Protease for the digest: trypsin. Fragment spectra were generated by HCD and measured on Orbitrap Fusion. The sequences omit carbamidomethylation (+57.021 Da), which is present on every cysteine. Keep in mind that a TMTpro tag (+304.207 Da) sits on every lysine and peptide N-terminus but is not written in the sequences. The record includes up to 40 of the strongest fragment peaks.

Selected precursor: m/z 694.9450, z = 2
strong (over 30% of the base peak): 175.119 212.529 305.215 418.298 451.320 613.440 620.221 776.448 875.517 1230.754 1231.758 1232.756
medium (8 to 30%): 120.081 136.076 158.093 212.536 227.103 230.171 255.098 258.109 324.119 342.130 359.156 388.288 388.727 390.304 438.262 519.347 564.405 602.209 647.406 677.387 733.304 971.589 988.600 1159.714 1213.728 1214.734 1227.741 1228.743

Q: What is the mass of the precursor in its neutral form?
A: 1387.875 Da, found by subtracting 1.00728 from the m/z and multiplying the difference by 2.

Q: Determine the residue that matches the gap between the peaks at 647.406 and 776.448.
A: That is a gap of 129.042, so it matches glutamate (E) (residue mass 129.043).

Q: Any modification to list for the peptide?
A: Negative.

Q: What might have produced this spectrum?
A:
1. LTQEVLLLR (confident, 99%)

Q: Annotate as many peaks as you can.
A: 175.119 [y1] | 776.448 [b4] | 613.440 [y5] | 875.517 [b5] | 418.298 [b1] | 305.215 [whole tag] | 971.589 [y8] | 390.304 [a1] | 647.406 [b3] | 988.600 [b6] | 519.347 [b2] | 359.156 [int(TQE)] | 158.093 [y1-NH3]

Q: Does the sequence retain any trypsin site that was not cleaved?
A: None present.

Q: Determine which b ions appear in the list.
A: b1, b2, b3, b4, b5 and b6.

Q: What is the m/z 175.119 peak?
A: The signal at m/z 175.119 is annotated y1: the last residue (R), charge 1+.